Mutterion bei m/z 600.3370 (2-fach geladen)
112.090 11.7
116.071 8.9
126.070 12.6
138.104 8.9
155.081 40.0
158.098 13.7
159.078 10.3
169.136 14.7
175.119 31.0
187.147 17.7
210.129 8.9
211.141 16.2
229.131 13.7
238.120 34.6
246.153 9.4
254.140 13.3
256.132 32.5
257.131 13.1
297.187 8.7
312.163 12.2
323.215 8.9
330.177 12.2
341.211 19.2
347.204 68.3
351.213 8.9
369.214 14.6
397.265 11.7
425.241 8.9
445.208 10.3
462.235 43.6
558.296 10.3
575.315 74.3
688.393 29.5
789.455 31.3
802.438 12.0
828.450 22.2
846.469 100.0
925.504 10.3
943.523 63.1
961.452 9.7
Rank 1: (ac)-TIPGTILDTAR (confidence 0.99)
Molecular formula: C52H90N14O18 | Calculated monoisotopic mass: 1198.6558 Da | Error: +3.1 ppm | Explained intensity: 67% | Bond coverage: 9 of 10 | From protein: Biotin synthase (bioB, P46396) | Protein's organism: Corynebacterium glutamicum | Precursor neutral mass: 1198.659 Da
Fragment matches:
175.119: y(1)
246.153: y(2)
347.204: y(3)
462.235: y(4)
575.315: y(5)
688.393: y(6)
789.455: y(7)
846.469: y(8)
943.523: y(9)
229.131: y(2)-NH3
330.177: y(3)-NH3
445.208: y(4)-NH3
558.296: y(5)-NH3
828.450: y(8)-H2O
925.504: y(9)-H2O
116.071: a(1)
155.081: internal-PG
159.078: internal-GT
369.214: internal-IPGT

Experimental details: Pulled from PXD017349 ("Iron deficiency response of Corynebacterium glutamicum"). Source organism: Corynebacterium glutamicum ATCC 13032. Sample conditions: strain: ATCC 13032; genotype: wild type; material: cells; medium: glucose minimal medium; time: late exponential phase; treatment: regular iron; dose: 36 µM iron. Peptides were produced with trypsin as the protease. Which instrument? TripleTOF 6600.